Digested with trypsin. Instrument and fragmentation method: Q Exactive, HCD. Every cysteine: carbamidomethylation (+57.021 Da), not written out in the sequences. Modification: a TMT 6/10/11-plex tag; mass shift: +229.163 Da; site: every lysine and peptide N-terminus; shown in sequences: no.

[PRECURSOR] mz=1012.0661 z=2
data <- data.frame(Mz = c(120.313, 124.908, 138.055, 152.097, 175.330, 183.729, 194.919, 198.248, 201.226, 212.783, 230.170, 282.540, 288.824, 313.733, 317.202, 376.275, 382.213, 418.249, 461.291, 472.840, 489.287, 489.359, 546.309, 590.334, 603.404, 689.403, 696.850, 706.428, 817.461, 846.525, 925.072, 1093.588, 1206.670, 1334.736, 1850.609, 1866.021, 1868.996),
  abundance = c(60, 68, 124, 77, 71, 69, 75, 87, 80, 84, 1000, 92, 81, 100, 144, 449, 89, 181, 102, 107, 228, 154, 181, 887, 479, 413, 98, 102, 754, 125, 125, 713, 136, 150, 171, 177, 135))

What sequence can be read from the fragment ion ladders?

With a charge of 2+, the precursor at m/z 1012.0661 amounts to 2022.118 Da as a neutral molecule.

y fragments, read from the C-terminus, starting with one water and one proton (19.018):
y1 376.275: +357.257 = K(+229.16)
y2 489.359: +113.084 = L/I
y3 603.404: +114.045 = N
y ion 846.525: +243.121 = tentatively R + S, order unknown
y ion 1093.588: +247.063 = tentatively C(+57.02) + S, order unknown
y ion 1206.670: +113.082 = L/I
y ion 1334.736: +128.066 = Q
The whole peptide (MH+) lies 688.39 above the last y ion, matching unidentified residues

b series, N-terminal residue first, counted from a proton (1.007):
b1 317.202: +316.195 = S with the terminal +229.16
b2 418.249: +101.047 = T
b3 489.287: +71.038 = A
b4 590.334: +101.047 = T
b5 689.403: +99.069 = V
b6 817.461: +128.058 = Q

These singly charged ions give only part of the sequence: STATVQL[247.063 Da][243.121 Da]NLK. L stands for leucine or isoleucine, which have the same mass.

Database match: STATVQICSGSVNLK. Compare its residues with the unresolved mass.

The gap of 247.063 is C(cam)S, calculated 247.063.
The gap of 243.121 is GSV, calculated 243.122.
The peptide's calculated mass is 2022.119 Da.

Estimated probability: 99%
Fragment ions:
230.170 cleaved tag
317.202 b1
376.275 y1
418.249 b2
461.291 a3
489.287 b3
489.359 y2
590.334 b4
603.404 y3
689.403 b5
817.461 b6
846.525 y6
1093.588 y8
1206.670 y9
1334.736 y10